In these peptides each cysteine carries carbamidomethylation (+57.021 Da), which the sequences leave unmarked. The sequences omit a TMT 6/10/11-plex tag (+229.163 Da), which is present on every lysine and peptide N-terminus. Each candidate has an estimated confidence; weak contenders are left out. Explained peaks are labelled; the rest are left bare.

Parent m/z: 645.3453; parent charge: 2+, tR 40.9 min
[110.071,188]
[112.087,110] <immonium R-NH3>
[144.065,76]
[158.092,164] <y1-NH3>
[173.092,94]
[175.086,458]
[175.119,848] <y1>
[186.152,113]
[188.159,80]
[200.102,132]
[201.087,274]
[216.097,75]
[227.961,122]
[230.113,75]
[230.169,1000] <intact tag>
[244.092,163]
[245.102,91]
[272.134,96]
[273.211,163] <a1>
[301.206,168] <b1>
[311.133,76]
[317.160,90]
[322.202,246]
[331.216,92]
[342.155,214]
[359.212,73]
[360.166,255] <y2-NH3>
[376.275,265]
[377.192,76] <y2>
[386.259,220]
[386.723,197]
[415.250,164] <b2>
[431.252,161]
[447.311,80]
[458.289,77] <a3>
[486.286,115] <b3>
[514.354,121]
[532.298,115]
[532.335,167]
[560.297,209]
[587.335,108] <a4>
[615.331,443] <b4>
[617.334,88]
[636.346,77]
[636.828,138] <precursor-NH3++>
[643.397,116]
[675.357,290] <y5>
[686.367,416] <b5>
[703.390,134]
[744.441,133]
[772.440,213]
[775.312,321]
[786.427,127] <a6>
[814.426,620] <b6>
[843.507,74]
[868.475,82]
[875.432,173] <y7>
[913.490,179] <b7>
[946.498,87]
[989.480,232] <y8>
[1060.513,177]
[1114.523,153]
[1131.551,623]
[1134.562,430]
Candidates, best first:
1. ANAEAQVW[Oxidation]R (90%)
Modified residues: oxidation on W8 | Theoretical neutral mass: 1288.6727 Da | Precursor error: +2.6 ppm | Matched intensity: 45% | Bond coverage: 8 of 8 | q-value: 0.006 | Measured neutral mass: 1288.676 Da

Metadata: The sample originates from Drosophila melanogaster. Conditions of this sample: material: embryos; time: 18-24 h after egg laying; extract: anti-HA immunoprecipitation; mixed conditions: BRWD3-HA IP and Oregon-R control IP, 3 replicates each. Peptides were produced with trypsin as the protease. The spectra come from Orbitrap Fusion, and fragmentation was by HCD.